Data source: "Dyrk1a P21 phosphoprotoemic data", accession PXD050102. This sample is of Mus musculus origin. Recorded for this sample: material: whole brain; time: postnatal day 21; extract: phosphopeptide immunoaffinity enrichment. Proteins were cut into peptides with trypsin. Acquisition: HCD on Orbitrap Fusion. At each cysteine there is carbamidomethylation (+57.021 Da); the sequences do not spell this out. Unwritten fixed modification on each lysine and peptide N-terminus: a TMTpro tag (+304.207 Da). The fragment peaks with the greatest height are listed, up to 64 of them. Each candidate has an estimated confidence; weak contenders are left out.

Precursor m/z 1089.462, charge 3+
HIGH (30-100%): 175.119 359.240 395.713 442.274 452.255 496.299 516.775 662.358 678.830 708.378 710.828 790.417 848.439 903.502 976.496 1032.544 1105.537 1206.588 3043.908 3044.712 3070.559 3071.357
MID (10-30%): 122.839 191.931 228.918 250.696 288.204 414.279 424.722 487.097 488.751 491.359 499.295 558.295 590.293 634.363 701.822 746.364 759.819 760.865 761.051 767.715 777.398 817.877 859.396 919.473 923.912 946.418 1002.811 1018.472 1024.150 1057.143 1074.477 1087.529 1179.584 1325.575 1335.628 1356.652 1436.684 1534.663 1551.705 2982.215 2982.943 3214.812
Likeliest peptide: HGYQLEM(+15.99)GS(+79.97)DVDTETEGAAS(+79.97)PDHALR [confident]
Bond coverage: 16 of 25
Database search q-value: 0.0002
Matched peaks: y1 175.119; y2 288.204; y3 359.240; b4^2 395.713; a1 414.279; y8-H3PO4^2 424.722; b1 442.274; b5^2 452.255; y10-H3PO4^2 488.751; y4 496.299; b2 499.295; b6^2 516.775; b7^2 590.293; a3 634.363; b3 662.358; y6 708.378; b10-H3PO4^2 710.828; b10^2 759.819; y7-H3PO4 777.398; b4 790.417; b12-H3PO4^2 817.877; y8-H3PO4 848.439; b5 903.502; y9-H3PO4 919.473; y8 946.418; y10-H3PO4 976.496; b6 1032.544; y10 1074.477; y11-H3PO4 1105.537; b7 1179.584; y12-H3PO4 1206.588; y13-H3PO4 1335.628; y14-H3PO4 1436.684; y14 1534.663; y15-H3PO4 1551.705